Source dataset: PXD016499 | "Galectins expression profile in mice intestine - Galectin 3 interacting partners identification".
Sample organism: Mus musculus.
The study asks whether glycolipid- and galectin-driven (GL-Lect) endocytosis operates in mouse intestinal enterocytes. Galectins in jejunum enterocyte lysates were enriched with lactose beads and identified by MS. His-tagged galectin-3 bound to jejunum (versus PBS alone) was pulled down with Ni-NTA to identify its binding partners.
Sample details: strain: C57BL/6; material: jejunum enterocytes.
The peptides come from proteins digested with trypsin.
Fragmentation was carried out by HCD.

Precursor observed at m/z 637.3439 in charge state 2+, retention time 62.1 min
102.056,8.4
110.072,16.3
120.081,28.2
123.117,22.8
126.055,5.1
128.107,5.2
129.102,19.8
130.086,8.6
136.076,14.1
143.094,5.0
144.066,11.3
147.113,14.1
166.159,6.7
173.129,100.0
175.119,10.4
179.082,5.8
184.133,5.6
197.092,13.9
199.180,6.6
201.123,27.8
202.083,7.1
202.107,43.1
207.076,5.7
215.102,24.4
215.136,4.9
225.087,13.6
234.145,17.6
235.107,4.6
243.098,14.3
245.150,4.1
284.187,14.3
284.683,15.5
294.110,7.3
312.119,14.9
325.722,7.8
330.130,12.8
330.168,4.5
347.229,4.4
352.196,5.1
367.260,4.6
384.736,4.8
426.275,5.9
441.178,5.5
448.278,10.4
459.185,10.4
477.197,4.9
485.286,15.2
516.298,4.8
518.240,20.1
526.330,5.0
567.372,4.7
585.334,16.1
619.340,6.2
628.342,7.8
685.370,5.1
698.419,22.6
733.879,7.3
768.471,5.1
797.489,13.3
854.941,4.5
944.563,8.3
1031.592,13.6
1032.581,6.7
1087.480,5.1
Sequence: (ac)-EASFVLHTISK, medium
Precursor neutral mass: 1272.673 Da
Fragment matches:
- y1+, 147.113
- y2+, 234.145
- y3+, 347.229
- y4+, 448.278
- y5+, 585.334
- y6+, 698.419
- y7+, 797.489
- y8+, 944.563
- y9+, 1031.592
- y9++, 516.298
- b2+, 243.098
- b3+, 330.130
- b4+, 477.197
- y1-H2O+, 129.102
- y1-NH3+, 130.086
- b2-H2O+, 225.087
- b3-H2O+, 312.119
- b4-H2O+, 459.185
- a1+, 144.066
- a2+, 215.102
- precursor-H2O++, 628.342
- int. LHT, 352.196
- immonium E, 102.056
- immonium H, 110.072
- immonium F, 120.081